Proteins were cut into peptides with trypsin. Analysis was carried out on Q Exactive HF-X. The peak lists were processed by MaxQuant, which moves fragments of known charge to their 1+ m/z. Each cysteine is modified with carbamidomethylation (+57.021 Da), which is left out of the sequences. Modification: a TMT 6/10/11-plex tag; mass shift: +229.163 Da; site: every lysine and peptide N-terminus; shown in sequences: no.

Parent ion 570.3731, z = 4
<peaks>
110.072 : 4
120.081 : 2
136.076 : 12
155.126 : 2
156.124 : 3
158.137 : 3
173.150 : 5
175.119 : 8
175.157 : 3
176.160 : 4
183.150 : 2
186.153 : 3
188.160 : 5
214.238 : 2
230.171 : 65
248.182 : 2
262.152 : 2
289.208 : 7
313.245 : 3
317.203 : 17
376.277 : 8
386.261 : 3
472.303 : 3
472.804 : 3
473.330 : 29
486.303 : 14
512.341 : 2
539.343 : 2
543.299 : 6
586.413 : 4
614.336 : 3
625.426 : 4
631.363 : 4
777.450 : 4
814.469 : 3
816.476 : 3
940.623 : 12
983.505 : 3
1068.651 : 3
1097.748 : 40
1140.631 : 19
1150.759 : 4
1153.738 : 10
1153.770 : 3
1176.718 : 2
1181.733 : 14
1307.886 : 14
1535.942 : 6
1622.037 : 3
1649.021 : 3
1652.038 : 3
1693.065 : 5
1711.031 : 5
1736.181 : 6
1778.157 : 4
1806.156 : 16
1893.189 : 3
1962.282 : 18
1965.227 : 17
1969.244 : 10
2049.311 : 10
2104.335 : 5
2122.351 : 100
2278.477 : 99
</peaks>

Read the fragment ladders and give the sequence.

Precursor: m/z 570.3731; charge: 4+; neutral mass: 2277.463 Da.

y series | from C-terminus | start H2O + H+ (19.018):
y1 376.277: +357.259 = K(+229.16)
y2 473.330: +97.053 = P
y3 586.413: +113.083 = L/I
y(n) 1097.748: +511.335 = residues left unassigned
y(n) 1307.886: +210.138 = perhaps L/I + P (order unknown)
y(n) 1736.181: +428.295 = perhaps A + K(+229.16) (order unknown)
y(n) 1962.282: +226.101 = perhaps E + P (order unknown)
Spacing between the final y ion and MH+: 316.19 = S with the terminal +229.16

b series, read from the N-terminus, starting from a proton (1.007):
b1 317.203: +316.196 = S with the terminal +229.16
b3 543.299: +226.096 = perhaps E + P (order unknown)
b4 614.336: +71.037 = A
b6 1068.651: +454.315 = perhaps K(+229.16) + P (order unknown)
b7 1181.733: +113.082 = L/I
b(n) 1693.065: +511.332 = residues left unassigned
b(n) 1806.156: +113.091 = L/I
Last b ion to MH+ minus water: 454.30 = perhaps K(+229.16) + P (order unknown)

The complement of y 1307.886 lies 357.26 from b 614.336: K(+229.16)
The complement of y 1307.886 lies 97.06 from b 1068.651: P

Sequence with mass gaps: S[226.096]AKPL[511.332]LPK. L = Leu or Ile.

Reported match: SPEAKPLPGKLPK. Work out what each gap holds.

- PE: calculated 226.095, observed 226.096
- PGK[+229.1629]: calculated 511.332, observed 511.332
Peptide mass: 2277.460 Da (calculated).

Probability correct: 0.99
Identified fragments: 2278.48 = prec, 230.17 = intact tag, 1097.75 = y6, 473.33 = y2, 1962.28 = y12, 317.20 = b1, 1806.16 = b11, 1181.73 = b7, 1307.89 = y8, 486.30 = b5(2+), 1153.74 = a7, 376.28 = y1, 289.21 = a1, 1736.18 = y10, 543.30 = b3, 1693.07 = b10, 1778.16 = a11, 625.43 = internal LPGK, 586.41 = y3, 614.34 = b4, 1068.65 = b6, 386.26 = a2, 512.34 = internal PGK